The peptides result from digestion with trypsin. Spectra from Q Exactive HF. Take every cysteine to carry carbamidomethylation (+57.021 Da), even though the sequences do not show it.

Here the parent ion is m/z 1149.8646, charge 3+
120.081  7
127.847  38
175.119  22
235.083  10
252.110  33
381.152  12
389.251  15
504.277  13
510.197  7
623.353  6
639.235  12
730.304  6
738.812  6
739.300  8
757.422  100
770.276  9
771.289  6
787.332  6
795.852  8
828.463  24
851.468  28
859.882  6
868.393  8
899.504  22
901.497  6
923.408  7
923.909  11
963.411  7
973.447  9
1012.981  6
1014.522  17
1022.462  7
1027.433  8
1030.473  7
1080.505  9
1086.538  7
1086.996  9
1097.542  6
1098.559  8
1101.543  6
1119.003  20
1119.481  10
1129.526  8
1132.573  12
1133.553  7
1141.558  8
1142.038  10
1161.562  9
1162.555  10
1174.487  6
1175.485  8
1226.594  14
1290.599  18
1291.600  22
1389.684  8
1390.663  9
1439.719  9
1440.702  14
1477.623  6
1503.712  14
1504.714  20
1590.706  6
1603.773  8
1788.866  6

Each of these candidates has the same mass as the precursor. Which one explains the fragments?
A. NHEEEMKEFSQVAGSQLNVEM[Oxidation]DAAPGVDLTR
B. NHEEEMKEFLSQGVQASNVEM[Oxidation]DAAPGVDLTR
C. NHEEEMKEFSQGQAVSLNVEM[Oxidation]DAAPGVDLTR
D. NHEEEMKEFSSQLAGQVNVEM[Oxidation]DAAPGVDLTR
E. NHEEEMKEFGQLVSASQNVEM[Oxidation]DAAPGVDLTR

D fits best.

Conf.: 0.99
Peak annotations: 757.422 y7+, 252.110 b2+, 828.463 y8+, 1291.600 y12+ isotope, 175.119 y1+, 899.504 y9+, 1504.714 y14+ isotope, 1290.599 y12+, 1014.522 y10+, 389.251 y3+, 1503.712 y14+, 504.277 y4+, 639.235 b5+, 381.152 b3+, 923.909 b16++ isotope, 1162.555 y11+ isotope, 235.083 b2-NH3+, 770.276 b6+, 1161.562 y11+, 1439.719 y14-CH4SO+, 1175.485 b9+ isotope, 1389.684 y13+, 1027.433 b8+, 510.197 b4+, 923.408 b16++, 120.081 immonium F, 1174.487 b9+, 738.812 b12++, 730.304 b12-NH3++